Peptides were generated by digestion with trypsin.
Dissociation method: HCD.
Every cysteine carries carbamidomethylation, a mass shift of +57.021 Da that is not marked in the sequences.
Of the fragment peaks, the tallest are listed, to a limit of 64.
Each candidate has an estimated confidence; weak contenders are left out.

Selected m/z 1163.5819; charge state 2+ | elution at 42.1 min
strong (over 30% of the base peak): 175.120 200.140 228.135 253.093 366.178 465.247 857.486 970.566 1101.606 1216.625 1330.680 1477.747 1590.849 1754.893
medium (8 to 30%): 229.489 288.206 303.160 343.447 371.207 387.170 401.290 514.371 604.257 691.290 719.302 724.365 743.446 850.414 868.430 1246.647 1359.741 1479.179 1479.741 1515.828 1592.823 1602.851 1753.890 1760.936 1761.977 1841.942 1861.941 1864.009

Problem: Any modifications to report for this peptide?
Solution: Nope.

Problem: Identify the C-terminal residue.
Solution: Arginine, R.

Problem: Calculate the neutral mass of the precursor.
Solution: Mass (neutral) 2325.149 Da, computed as (m/z − 1.00728) × 2.

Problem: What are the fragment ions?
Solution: y1 +R = 175.120; y2 +L = 288.206; y3 +I = 401.290; y4 +I = 514.371; y6 +ND = 743.446; y7 +N = 857.486; y8 +I = 970.566; y9 +M = 1101.606; y10 +D = 1216.625; y11 +N = 1330.680; y12 +F = 1477.747; y13 +L = 1590.849; y14 +Y = 1753.890; b2 +NI = 228.135; y14-H2O²⁺ = 868.430; b7-NH3 = 719.302; a2 = 200.140; y14 M+1 = 1754.893

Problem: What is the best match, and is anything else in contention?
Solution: NIGSNSYLFNDMINNDIILR
Conf.: high
Likely co-fragmented peptide: HDIVTSASGVIALLNEEETSLK, 2+, precursor 1163.62. Ions: b2 = 253.093; b3 = 366.178; b4 = 465.247; b7 = 724.365; y11 = 1246.647; y12 = 1359.741; y14 = 1515.828; y15 = 1602.851; y17 = 1760.936